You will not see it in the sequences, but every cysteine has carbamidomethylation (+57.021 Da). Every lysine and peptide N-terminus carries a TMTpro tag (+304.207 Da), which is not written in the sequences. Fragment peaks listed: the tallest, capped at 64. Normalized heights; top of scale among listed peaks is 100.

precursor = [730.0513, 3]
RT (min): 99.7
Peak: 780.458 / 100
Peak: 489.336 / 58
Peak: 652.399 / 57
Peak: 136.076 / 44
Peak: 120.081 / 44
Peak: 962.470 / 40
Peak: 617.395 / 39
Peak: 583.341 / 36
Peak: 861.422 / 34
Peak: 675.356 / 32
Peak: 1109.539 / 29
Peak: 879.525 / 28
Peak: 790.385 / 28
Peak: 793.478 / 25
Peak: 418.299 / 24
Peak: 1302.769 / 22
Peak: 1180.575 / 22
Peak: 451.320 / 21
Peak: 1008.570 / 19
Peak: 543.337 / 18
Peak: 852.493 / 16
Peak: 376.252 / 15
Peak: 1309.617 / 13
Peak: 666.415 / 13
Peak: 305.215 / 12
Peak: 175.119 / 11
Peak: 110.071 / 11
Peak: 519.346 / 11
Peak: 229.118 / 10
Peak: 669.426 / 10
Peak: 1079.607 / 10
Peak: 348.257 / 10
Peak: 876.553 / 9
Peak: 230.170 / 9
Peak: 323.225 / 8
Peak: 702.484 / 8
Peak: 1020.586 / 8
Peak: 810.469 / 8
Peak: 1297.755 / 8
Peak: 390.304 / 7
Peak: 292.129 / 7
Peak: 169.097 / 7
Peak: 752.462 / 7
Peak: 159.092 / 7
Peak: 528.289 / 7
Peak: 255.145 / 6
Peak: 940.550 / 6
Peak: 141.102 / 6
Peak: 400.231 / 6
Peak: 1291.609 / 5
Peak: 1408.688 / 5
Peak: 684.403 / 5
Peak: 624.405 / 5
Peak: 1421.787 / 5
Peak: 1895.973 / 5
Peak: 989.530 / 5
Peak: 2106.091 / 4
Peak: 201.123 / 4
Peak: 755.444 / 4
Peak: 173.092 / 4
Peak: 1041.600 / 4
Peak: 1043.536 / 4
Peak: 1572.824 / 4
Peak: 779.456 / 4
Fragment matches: y1+ +R = 175.12, y3+ +QP = 400.23, y4+ +Q = 528.29, y5+ +F = 675.36, y6+ +D = 790.39, y7+ +A = 861.42, y8+ +T = 962.47, y9+ +F = 1109.54, y10+ +A = 1180.58, y11+ +E = 1309.62, y12+ +V = 1408.69, b1+ +A = 376.25, b2+ +L = 489.34, b3+ +Y = 652.40, b4+ +Q = 780.46, b5+ +V = 879.53, b6+ +E = 1008.57, b7+ +A = 1079.61, y2-NH3+ = 255.15, y11-H2O+ = 1291.61, a1+ = 348.26, a3+ = 624.41, a4+ = 752.46, internal-TA = 173.09, internal-VE-CO = 201.12, internal-VE = 229.12, internal-YQ = 292.13, Imm-F = 120.08, Imm-Y = 136.08, intact tag = 305.22
Rank 1: ALYQVEAFTADFQQPR (prob. 0.99)
PTMs: only the fixed ones
Elemental formula: C94[13C]7H151N23[15N]2O29
Theoretical neutral mass: 2187.1285 Da
Precursor mass error: +1.6 ppm
Cleavages seen: 14 of 15
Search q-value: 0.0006
Protein match: Serpin family A member 3M (Serpina3m, F1LR92)
Position in protein: 157-172
Protein's organism: Rattus norvegicus
Observed mass: 2187.132 Da
Order taken from the database: Q14-P15

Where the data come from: The sample originates from Rattus norvegicus. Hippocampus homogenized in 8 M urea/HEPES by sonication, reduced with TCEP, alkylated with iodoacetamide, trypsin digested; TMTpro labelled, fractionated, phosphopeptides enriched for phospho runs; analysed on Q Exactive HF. Conditions of this sample: material: hippocampus; time: young adult (8 weeks old at start); tmt mix: ethanol gavage and water gavage rats; fraction: 4. Protein digestion was performed with trypsin. The mass spectrometer was Q Exactive HF.